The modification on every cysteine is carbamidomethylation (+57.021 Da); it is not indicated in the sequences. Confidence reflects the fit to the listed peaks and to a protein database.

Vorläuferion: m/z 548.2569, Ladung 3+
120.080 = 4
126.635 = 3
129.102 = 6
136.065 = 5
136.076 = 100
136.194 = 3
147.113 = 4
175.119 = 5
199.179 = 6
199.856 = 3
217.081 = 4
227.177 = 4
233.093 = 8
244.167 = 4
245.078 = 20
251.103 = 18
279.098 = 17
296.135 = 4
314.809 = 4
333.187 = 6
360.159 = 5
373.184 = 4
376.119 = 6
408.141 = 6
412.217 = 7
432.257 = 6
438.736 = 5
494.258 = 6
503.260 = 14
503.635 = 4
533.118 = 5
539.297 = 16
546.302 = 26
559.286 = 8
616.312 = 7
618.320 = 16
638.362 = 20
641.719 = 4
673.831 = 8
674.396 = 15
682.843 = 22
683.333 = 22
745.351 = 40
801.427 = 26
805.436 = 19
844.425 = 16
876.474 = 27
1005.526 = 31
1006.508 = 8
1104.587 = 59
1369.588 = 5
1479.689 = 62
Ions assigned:
m/z 136.076: imm. Y
m/z 1479.689: y(13)
m/z 1104.587: y(10)
m/z 1005.526: y(9)
m/z 876.474: y(8)
m/z 546.302: y(5)
m/z 682.843: y(12)²⁺
m/z 245.078: int. DE
m/z 805.436: y(7)
m/z 251.103: a(2)
m/z 279.098: b(2)
m/z 618.320: y(11)²⁺
m/z 674.396: y(6)
m/z 503.260: y(9)²⁺
m/z 673.831: y(12)-H2O²⁺
m/z 494.258: y(9)-H2O²⁺
m/z 376.119: int. DEM
m/z 408.141: b(3)
m/z 432.257: y(4)
m/z 333.187: y(3)
m/z 438.736: y(8)²⁺
m/z 360.159: int. EMV
m/z 175.119: y(1)
m/z 217.081: int. DE-CO
Likeliest peptide: YDEMVEAMKNVASR
How sure: 99%
Calculated mass: 1641.7491 Da
Bonds covered: 12 of 13
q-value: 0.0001
Precursor neutral mass: 1641.749 Da

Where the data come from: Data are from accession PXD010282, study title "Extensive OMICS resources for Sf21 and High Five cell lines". Species listed for the study: Spodoptera frugiperda and Trichoplusia ni. The sample: strain: High Five; material: cells; extract: tryptic peptides, high pH reversed-phase prefractionated; method: MaxQuant Andromeda peak list, HCD FTMS. The proteins underwent trypsin digestion. Multiply charged fragments may be listed at their singly charged m/z, since the data were charge-deconvoluted.